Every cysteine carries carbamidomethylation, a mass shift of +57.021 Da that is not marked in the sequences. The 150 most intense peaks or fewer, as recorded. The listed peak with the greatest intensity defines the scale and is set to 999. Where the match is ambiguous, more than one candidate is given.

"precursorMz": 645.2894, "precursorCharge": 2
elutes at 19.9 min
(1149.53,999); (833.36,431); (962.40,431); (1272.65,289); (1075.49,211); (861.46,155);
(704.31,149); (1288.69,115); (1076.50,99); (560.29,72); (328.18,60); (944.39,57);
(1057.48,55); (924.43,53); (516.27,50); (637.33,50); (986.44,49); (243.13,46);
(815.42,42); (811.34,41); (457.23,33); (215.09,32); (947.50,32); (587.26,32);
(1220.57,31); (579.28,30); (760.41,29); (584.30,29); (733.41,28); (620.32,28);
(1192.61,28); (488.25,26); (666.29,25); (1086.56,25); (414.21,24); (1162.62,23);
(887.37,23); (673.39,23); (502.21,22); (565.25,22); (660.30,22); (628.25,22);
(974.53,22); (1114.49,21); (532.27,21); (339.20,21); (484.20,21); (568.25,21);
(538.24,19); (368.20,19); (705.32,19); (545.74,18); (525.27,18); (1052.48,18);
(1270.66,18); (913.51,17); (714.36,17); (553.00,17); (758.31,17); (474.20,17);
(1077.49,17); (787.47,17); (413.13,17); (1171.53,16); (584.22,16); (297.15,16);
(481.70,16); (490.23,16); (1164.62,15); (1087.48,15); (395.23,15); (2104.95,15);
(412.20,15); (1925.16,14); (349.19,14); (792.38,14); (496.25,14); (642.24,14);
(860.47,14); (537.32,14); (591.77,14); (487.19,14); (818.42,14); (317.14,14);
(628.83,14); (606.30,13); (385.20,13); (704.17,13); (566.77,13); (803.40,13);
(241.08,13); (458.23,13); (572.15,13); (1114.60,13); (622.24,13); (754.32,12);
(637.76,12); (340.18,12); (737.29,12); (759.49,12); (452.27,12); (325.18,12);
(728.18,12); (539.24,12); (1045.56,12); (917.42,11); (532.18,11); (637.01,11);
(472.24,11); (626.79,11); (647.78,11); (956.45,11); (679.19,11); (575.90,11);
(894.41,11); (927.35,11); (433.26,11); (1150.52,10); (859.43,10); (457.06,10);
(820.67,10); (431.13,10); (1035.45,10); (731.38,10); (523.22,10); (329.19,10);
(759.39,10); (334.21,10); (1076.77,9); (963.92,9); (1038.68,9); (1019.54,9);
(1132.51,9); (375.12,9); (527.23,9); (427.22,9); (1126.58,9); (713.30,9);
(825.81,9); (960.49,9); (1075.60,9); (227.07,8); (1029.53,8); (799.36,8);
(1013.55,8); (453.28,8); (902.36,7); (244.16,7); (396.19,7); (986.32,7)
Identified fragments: y4+ (532.27), y6+ +GD (704.31), y7+ +E (833.36), y8+ +E (962.40), y8++ (481.70), y9+ +L (1075.49), y9++ (538.24), b3+ +DVL (328.18), b4+ +E (457.23), b7+ +EGD (758.31), b8+ +E (887.37), b9+ +V (986.44), y8-H2O+ (944.39), y9-H2O+ (1057.48), y10-NH3++ (579.28), b5-H2O+ (568.25), b3+ iso1 (329.19), b4+ iso1 (458.23), y6+ iso1 (705.32), y9+ iso1 (1076.50)
Match: DVLEEGDEVER 99%
PTMs: none; Formula: C52H84N14O24; Theoretical neutral mass: 1288.5783 Da; Precursor mass error: -10.9 ppm; Intensity explained: 32%; Measured neutral mass: 1288.564 Da; Order not shown by the fragments: D1-V2, G6-D7, E10-R11

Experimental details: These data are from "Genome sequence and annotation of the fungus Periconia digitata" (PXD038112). Species of origin: Periconia digitata. Sample conditions: strain: Y3 (CNCM I-4278); material: mycelium. Enzyme: trypsin. Analysis was carried out on timsTOF Pro.